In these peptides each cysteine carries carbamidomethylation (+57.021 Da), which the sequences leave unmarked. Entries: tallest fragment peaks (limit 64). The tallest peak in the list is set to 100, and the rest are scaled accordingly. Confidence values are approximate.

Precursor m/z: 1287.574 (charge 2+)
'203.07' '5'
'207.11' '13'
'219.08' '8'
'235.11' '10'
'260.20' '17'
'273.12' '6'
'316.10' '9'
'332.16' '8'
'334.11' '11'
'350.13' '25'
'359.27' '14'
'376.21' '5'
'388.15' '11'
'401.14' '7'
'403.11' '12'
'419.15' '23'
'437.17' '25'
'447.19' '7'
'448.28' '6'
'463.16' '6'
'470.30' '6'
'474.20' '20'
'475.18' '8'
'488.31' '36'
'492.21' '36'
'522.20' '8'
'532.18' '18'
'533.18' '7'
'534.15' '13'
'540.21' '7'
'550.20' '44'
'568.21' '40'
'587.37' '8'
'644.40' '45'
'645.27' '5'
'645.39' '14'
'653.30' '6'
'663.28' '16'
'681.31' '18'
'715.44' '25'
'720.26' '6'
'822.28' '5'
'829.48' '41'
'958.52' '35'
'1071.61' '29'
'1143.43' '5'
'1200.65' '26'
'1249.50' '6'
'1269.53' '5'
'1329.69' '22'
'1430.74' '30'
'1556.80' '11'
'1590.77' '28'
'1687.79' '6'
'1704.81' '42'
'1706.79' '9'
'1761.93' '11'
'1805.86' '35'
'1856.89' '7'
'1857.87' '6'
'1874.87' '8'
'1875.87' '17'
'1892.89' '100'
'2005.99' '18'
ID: SFDSMISTNCTEELENAGVEVLK with an M+1 precursor
Est. probability: 0.90
Theoretical neutral mass: 2572.1673 Da
Bond coverage: 20 of 22
Protein: Glutathione reductase, mitochondrial (GSR, P00390)
Protein positions: 269-291
Order not shown by the fragments: S1-F2, L22-K23
Fragment annotation:
'203.07' '5' internal-DS
'207.11' '13' a2
'219.08' '8' internal-SM
'235.11' '10' b2
'260.20' '17' y2
'273.12' '6' ?
'316.10' '9' internal-DSM-H2O
'332.16' '8' internal-SMI
'334.11' '11' internal-DSM
'350.13' '25' b3
'359.27' '14' y3
'376.21' '5' ?
'388.15' '11' ?
'401.14' '7' ?
'403.11' '12' ?
'419.15' '23' b4-H2O
'437.17' '25' b4
'447.19' '7' internal-DSMI
'448.28' '6' ?
'463.16' '6' internal-STNC
'470.30' '6' y4-H2O
'474.20' '20' ?
'475.18' '8' ?
'488.31' '36' y4
'492.21' '36' ?
'522.20' '8' ?
'532.18' '18' ?
'533.18' '7' ?
'534.15' '13' ?
'540.21' '7' a5
'550.20' '44' b5-H2O
'568.21' '40' b5
'587.37' '8' y5
'644.40' '45' y6
'645.27' '5' ?
'645.39' '14' ?
'653.30' '6' ?
'663.28' '16' b6-H2O
'681.31' '18' ?
'715.44' '25' y7
'720.26' '6' ?
'822.28' '5' ?
'829.48' '41' y8
'958.52' '35' y9
'1071.61' '29' y10
'1143.43' '5' ?
'1200.65' '26' y11
'1249.50' '6' ?
'1269.53' '5' ?
'1329.69' '22' y12
'1430.74' '30' y13
'1556.80' '11' ?
'1590.77' '28' y14
'1687.79' '6' y15-NH3
'1704.81' '42' y15
'1706.79' '9' ?
'1761.93' '11' ?
'1805.86' '35' y16
'1856.89' '7' ?
'1857.87' '6' ?
'1874.87' '8' y17-H2O
'1875.87' '17' y17-NH3
'1892.89' '100' y17
'2005.99' '18' y18

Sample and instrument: Organism of origin: Homo sapiens. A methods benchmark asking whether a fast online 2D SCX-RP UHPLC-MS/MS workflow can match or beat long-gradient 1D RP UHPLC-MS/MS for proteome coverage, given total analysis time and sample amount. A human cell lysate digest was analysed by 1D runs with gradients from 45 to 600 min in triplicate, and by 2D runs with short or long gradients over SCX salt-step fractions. Sample details: run type: fraction series; material: cell lysate tryptic digest; method: 2D SCX-RP UHPLC-MS/MS, short gradients; fraction: SCX flow-through. The protease here was trypsin. Spectra were acquired by HCD fragmentation.